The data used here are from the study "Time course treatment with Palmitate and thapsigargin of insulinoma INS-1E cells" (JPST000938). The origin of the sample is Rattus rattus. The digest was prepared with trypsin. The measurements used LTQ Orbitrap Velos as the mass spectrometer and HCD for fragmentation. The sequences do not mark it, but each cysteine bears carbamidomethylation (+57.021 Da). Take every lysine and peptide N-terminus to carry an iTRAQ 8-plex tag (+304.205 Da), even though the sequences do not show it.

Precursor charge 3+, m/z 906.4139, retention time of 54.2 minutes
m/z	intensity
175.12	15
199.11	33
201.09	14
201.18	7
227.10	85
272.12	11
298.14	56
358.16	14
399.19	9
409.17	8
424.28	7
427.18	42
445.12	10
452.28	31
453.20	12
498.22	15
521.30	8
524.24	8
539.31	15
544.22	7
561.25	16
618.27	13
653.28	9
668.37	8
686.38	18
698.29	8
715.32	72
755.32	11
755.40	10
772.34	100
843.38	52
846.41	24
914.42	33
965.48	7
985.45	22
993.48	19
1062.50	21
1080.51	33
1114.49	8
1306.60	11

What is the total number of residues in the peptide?
Its length is 22 residues.

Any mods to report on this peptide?
No.

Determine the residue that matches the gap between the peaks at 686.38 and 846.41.
The gap is 160.03, which matches cysteine (C) with carbamidomethylation, residue mass 160.03.

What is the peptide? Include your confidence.
FSFCFSPEPEAEAAAGPGPCER (0.99)

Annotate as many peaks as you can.
y1 at 175.12 | int. PE-CO at 199.11 | int. EA at 201.09 | int. PE at 227.10 | y4-H2O++ at 272.12 | int. PEA at 298.14 | y6++ at 358.16 | a1 at 424.28 | int. EPEA at 427.18 | b1 at 452.28 | int. PEPE at 453.20 | int. PEAEA at 498.22 | b2-H2O at 521.30 | int. PEPEA at 524.24 | b2 at 539.31 | y4-NH3 at 544.22 | y4 at 561.25 | y5 at 618.27 | int. PEPEAE at 653.28 | b3-H2O at 668.37 | b3 at 686.38 | y6-NH3 at 698.29 | y6 at 715.32 | y7-NH3 at 755.32 | y7 at 772.34 | y8 at 843.38 | b4 at 846.41 | y9 at 914.42 | a5 at 965.48 | y10 at 985.45 | b5 at 993.48 | b6-H2O at 1062.50 | b6 at 1080.51 | y11 at 1114.49 | b8 at 1306.60

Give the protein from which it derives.
Sequestosome-1 (Sqstm1, O08623, Rattus norvegicus), residues 23 to 44.